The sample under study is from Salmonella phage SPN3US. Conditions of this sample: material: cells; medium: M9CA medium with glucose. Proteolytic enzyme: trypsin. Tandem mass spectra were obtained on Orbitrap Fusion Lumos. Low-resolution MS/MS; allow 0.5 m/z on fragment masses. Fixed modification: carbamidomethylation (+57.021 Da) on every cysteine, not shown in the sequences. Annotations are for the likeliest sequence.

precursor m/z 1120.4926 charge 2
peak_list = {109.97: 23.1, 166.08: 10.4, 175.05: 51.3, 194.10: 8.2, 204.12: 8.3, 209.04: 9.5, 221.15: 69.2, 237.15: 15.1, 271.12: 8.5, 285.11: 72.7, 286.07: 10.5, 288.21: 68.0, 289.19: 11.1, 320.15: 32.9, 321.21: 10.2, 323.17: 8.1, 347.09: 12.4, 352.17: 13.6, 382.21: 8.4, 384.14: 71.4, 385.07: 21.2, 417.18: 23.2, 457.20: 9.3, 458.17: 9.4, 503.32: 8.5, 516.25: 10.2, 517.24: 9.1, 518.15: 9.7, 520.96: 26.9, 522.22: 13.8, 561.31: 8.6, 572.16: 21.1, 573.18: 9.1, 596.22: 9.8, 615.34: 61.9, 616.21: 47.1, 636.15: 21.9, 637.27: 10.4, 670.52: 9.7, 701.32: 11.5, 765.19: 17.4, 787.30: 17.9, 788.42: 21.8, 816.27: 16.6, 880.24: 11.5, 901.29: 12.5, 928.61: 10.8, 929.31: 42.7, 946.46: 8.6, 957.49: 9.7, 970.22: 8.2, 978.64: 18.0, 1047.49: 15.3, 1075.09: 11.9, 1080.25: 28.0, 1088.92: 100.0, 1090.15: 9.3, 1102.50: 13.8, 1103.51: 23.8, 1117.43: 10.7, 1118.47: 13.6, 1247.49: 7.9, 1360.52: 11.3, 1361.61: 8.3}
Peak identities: y1 at 175.05, y2 at 288.21, y3 at 417.18, y4 at 516.25, y5 at 615.34, y7 at 787.30, y9 at 957.49, y10 at 1117.43, y12 at 1360.52, y16²⁺ at 929.31, y17²⁺ at 978.64, b2 at 285.11, b3 at 384.14, b5 at 636.15, b6 at 765.19, b7 at 880.24, y2-NH3 at 271.12, imm H at 109.97, b3 iso1 at 385.07, b5 iso1 at 637.27, y12 iso1 at 1361.61
Top hit: M[+15.9949]HVHDEN[+0.9840]NECGIGDVVEIR (prob. 0.50); alternatively M[+15.9949]HVHDENN[+0.9840]ECGIGDVVEIR (prob. 0.15); alternatively something unlisted (prob. 0.35)
Localization is not certain.
Measured neutral mass: 2238.971 Da